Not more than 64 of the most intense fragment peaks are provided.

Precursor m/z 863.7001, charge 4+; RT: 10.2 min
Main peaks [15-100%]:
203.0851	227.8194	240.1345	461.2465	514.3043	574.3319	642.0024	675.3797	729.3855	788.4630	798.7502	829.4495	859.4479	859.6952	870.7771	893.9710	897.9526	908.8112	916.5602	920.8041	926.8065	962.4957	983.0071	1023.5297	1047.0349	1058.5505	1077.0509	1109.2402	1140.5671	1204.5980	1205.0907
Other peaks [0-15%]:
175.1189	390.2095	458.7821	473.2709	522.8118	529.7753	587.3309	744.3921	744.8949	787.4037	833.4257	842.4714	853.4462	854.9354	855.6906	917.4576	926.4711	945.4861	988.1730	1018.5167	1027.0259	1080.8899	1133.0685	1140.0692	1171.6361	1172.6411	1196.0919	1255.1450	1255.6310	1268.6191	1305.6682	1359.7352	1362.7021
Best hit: KSGLSQQITDLQTQHEGLQGEEQKLTLASQR
Chance of being right: 0.99
Modifications: none
Chemical formula: C144H243N45O53
Calculated monoisotopic mass: 3450.7703 Da
Share of listed intensity explained: 76%
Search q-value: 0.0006
Precursor neutral mass: 3450.771 Da
Order not fixed by the main ion series: K1-S5, T13-Q14, G20-E21, S29-Q30
Fragment annotation:
mz,ion
175.1189,y1
390.2095,y3
458.7821,y8^2
461.2465,y4
473.2709,b5
514.3043,y9-NH3^2
522.8118,y9^2
529.7753,b10^2
574.3319,y5
587.3309,y10^2
642.0024,y17^3
675.3797,y6
729.3855,b7
744.3921,y13^2
744.8949,y13^2 M+1
788.4630,y7
798.7502,y21^3
829.4495,y15^2
833.4257,b15^2
842.4714,b8
859.4479,precursor-NH3^4
859.6952,precursor-NH3^4 M+1
870.7771,y23^3
893.9710,y16^2
897.9526,b16^2
916.5602,y8
917.4576,b17-H2O^2
926.4711,b17^2
962.4957,y17^2
983.0071,b18^2
1047.0349,b19^2
1058.5505,b10
1077.0509,y19^2
1140.0692,b21^2
1140.5671,b21^2 M+1
1171.6361,b11
1172.6411,b11 M+1
1196.0919,b22-NH3^2
1204.5980,b22^2
1205.0907,b22^2 M+1
1255.1450,y22^2
1268.6191,b23^2
1305.6682,y23^2
1359.7352,y12

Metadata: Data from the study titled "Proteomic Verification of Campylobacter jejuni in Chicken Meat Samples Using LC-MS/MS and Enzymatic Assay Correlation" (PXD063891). Sample conditions: material: bacterial colonies isolated from retail chicken meat; medium: selective agar, microaerobic, 37 °C; extract: whole-cell lysate, in-gel trypsin digest. Enzymatic digestion was performed using trypsin. The instrument used was Orbitrap Exploris 240.